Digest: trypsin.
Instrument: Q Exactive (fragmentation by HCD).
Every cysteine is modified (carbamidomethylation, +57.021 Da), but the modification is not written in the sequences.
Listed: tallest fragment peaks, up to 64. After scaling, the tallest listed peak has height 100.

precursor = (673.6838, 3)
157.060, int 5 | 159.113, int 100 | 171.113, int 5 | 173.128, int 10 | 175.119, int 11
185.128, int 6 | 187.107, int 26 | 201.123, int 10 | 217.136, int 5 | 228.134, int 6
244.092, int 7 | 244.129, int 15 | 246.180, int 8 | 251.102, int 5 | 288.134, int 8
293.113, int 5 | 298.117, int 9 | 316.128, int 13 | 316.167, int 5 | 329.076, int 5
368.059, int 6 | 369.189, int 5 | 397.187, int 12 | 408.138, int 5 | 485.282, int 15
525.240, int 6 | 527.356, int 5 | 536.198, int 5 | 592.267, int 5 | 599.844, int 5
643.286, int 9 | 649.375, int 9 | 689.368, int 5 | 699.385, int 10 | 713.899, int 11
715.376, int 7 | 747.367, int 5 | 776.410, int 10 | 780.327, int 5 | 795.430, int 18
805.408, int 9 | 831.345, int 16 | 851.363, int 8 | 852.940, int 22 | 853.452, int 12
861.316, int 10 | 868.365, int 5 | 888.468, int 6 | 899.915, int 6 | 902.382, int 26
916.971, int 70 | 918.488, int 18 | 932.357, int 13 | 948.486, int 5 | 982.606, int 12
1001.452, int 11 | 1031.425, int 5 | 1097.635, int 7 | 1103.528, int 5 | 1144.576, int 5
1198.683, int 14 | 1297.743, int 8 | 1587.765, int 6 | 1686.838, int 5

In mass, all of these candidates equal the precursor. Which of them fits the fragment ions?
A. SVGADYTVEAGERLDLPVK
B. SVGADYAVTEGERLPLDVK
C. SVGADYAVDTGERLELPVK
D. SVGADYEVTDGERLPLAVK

SVGADYEVTDGERLPLAVK, choice D.

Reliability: 99%
Ions assigned:
y3²⁺	159.113
internal AV	171.113
internal VT-CO	173.128
internal LA	185.128
b2	187.107
internal VT	201.123
internal VGA	228.134
internal GAD	244.092
b3	244.129
y2	246.180
internal YE	293.113
internal DYE	408.138
y5	527.356
y11²⁺	599.844
y12²⁺	649.375
y13²⁺	713.899
y14²⁺	795.430
y15²⁺	852.940
y16²⁺	888.468
y17²⁺	916.971
y9	982.606
y10	1097.635
y11	1198.683
y12	1297.743